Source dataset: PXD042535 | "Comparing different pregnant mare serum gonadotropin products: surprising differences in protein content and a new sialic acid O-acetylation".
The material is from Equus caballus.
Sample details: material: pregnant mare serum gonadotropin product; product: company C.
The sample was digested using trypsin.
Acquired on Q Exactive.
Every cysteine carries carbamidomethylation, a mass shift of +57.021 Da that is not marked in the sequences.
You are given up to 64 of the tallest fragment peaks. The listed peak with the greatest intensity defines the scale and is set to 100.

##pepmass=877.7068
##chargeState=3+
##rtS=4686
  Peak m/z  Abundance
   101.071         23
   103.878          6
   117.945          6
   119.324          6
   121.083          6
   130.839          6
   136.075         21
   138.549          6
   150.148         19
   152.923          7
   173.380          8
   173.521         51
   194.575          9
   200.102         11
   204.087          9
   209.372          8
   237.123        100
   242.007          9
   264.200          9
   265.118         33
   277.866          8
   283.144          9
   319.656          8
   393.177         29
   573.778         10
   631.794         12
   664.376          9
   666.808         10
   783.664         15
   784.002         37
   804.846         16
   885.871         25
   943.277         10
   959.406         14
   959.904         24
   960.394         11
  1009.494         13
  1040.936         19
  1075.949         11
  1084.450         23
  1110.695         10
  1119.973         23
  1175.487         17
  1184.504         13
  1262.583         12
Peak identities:
* 101.07 = imm Q
* 136.08 = imm Y
* 200.10 = int QA
* 237.12 = a2+
* 265.12 = b2+
* 393.18 = b3+
* 573.78 = y9++
* 664.38 = y5+
* 666.81 = y11++
* 885.87 = y14++
* 959.41 = y15++
* 959.90 = y15++ iso1
* 1009.49 = y8+
* 1040.94 = y16++
* 1075.95 = y17-NH3++
* 1084.45 = y17++
* 1119.97 = y18++
* 1175.49 = y19-NH3++
Match: TYQASYFYCDAN[Deamidated]HTEDTIQFR
How sure: 0.95
Mods: deamidation on N12
Elemental formula: C116H159N29O40S
Precursor error: -1.3 ppm
Share of listed intensity explained: 56%
Bonds covered: 10 of 20
Protein: Lipocalin/cytosolic fatty-acid binding domain-containing protein (LOC100050100, A0A9L0RPN5)
Species: Equus caballus